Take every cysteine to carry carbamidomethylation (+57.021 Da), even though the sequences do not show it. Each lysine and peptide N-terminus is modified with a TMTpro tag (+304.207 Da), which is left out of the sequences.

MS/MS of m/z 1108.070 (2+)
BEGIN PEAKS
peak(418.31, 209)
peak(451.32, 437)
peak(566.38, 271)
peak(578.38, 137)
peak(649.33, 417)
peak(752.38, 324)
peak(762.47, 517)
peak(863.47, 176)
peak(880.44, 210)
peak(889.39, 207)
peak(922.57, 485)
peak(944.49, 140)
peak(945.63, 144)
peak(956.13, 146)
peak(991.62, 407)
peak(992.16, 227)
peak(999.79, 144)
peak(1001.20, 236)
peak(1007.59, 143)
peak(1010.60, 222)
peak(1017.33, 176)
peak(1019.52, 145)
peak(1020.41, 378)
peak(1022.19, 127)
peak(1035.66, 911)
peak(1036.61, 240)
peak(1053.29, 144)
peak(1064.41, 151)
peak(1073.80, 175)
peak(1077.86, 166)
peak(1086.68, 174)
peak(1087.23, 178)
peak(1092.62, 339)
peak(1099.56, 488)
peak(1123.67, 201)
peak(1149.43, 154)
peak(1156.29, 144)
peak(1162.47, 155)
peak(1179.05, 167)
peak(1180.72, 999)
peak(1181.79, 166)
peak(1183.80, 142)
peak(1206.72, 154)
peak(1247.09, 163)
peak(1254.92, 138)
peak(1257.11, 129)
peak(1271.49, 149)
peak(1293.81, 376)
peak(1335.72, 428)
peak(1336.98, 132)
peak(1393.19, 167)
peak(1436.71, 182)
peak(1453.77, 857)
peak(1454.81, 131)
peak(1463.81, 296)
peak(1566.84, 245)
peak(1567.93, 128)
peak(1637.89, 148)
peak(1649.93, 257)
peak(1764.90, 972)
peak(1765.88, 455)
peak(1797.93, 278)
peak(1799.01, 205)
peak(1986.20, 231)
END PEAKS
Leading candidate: LCALCIGNEQGEDK
Conf.: 0.99
Elemental formula: C80[13C]14H157N21[15N]4O31S2
Monoisotopic mass: 2214.1270 Da
Cleavages seen: 12 of 13
Precursor neutral mass: 2214.125 Da
Order not shown by the fragments: G11-E12
Peak assignments:
BEGIN PEAKS
peak(418.31, 209) = b1
peak(451.32, 437) = y1
peak(566.38, 271) = y2
peak(578.38, 137) = b2
peak(649.33, 417) = b3
peak(752.38, 324) = y4
peak(762.47, 517) = b4
peak(863.47, 176) = y5-17
peak(880.44, 210) = y5
peak(889.39, 207) = unassigned
peak(922.57, 485) = b5
peak(944.49, 140) = unassigned
peak(945.63, 144) = unassigned
peak(956.13, 146) = unassigned
peak(991.62, 407) = y6-18
peak(992.16, 227) = unassigned
peak(999.79, 144) = unassigned
peak(1001.20, 236) = unassigned
peak(1007.59, 143) = a6
peak(1010.60, 222) = unassigned
peak(1017.33, 176) = unassigned
peak(1019.52, 145) = unassigned
peak(1020.41, 378) = unassigned
peak(1022.19, 127) = unassigned
peak(1035.66, 911) = b6
peak(1036.61, 240) = b6 M+1
peak(1053.29, 144) = unassigned
peak(1064.41, 151) = unassigned
peak(1073.80, 175) = unassigned
peak(1077.86, 166) = unassigned
peak(1086.68, 174) = unassigned
peak(1087.23, 178) = unassigned
peak(1092.62, 339) = b7
peak(1099.56, 488) = prec-18^2
peak(1123.67, 201) = y7
peak(1149.43, 154) = unassigned
peak(1156.29, 144) = unassigned
peak(1162.47, 155) = unassigned
peak(1179.05, 167) = unassigned
peak(1180.72, 999) = y8
peak(1181.79, 166) = y8 M+1
peak(1183.80, 142) = unassigned
peak(1206.72, 154) = b8
peak(1247.09, 163) = unassigned
peak(1254.92, 138) = unassigned
peak(1257.11, 129) = unassigned
peak(1271.49, 149) = unassigned
peak(1293.81, 376) = y9
peak(1335.72, 428) = b9
peak(1336.98, 132) = unassigned
peak(1393.19, 167) = unassigned
peak(1436.71, 182) = y10-17
peak(1453.77, 857) = y10
peak(1454.81, 131) = y10 M+1
peak(1463.81, 296) = b10
peak(1566.84, 245) = y11
peak(1567.93, 128) = y11 M+1
peak(1637.89, 148) = y12
peak(1649.93, 257) = b12
peak(1764.90, 972) = b13
peak(1765.88, 455) = b13 M+1
peak(1797.93, 278) = y13
peak(1799.01, 205) = y13 M+1
peak(1986.20, 231) = unassigned
END PEAKS

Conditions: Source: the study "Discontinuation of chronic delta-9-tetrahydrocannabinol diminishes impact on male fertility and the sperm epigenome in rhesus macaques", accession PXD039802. Sample from Macaca mulatta. Cleaved with trypsin. Spectra were acquired on Orbitrap Fusion. Expect fragment mass errors of up to 0.5 m/z.